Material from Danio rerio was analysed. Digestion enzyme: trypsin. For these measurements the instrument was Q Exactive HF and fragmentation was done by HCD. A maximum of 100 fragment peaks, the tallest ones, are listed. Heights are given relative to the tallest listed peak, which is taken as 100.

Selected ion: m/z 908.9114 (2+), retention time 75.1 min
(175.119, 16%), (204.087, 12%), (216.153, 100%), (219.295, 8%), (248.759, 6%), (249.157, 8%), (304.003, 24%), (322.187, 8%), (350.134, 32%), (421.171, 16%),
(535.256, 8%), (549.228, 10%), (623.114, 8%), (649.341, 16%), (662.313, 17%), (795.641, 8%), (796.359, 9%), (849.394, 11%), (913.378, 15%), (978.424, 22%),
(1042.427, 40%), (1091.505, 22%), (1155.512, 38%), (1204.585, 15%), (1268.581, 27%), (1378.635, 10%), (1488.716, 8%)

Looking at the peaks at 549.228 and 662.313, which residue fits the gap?
With a residue mass of 113.084, leucine or isoleucine (L/I) matches the gap of 113.085.

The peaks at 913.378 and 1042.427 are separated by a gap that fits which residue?
The spacing of 129.049 matches glutamate (E), whose residue mass is 129.043.

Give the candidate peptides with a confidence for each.
ADYAQLLEDM[+15.9949]QNSFR (99%)

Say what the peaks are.
175.119 = y1 +R, 322.187 = y2 +F, 913.378 = y7, 1042.427 = y8 +E, 1155.512 = y9 +L, 1268.581 = y10 +L, 350.134 = b3 +ADY, 421.171 = b4 +A, 549.228 = b5 +Q, 662.313 = b6 +L, 978.424 = y8-CH4SO, 1091.505 = y9-CH4SO, 1378.635 = y11-H2O

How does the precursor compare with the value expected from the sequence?
The m/z should be 908.9122 in theory, so the error is -0.8 ppm.